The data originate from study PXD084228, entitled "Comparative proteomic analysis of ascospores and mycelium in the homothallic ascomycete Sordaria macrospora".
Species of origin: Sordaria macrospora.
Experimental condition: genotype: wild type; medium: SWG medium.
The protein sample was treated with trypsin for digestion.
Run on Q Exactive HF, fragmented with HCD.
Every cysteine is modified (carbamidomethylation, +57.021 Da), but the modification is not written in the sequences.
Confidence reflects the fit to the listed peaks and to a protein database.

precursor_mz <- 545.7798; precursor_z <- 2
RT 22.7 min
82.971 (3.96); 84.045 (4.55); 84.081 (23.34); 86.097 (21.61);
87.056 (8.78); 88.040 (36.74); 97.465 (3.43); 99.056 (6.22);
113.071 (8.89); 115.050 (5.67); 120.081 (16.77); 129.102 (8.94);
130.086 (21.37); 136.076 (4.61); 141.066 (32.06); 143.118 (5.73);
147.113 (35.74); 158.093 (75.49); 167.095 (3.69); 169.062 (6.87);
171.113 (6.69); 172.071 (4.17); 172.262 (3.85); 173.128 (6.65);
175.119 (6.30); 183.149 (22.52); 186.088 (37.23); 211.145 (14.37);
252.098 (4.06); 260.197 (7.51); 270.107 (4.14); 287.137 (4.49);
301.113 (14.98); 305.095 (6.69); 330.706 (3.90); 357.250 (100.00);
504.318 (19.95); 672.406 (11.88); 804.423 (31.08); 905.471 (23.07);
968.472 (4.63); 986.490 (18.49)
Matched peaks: 147.113: y1; 260.197: y2; 357.250: y3; 504.318: y4; 804.423: y7; 905.471: y8; 186.088: b2; 287.137: b3; 129.102: y1-H2O; 130.086: y1-NH3; 169.062: b2-NH3; 270.107: b3-NH3; 87.056: a1; 158.093: a2; 172.071: int(GN); 183.149: int(PI-CO); 211.145: int(PI); 301.113: int(GNE); 84.045: imm E-H2O; 84.081: imm K-NH3; 86.097: imm L/I; 120.081: imm F
Top candidate: NATGNEFPIK, 99%
Monoisotopic mass: 1089.5455 Da | Precursor error: -0.4 ppm | Matched intensity: 73% | Bond coverage: 6 of 9 | Species: Sordaria macrospora | Measured neutral mass: 1089.545 Da | Order taken from the database: N1-A2, G4-E6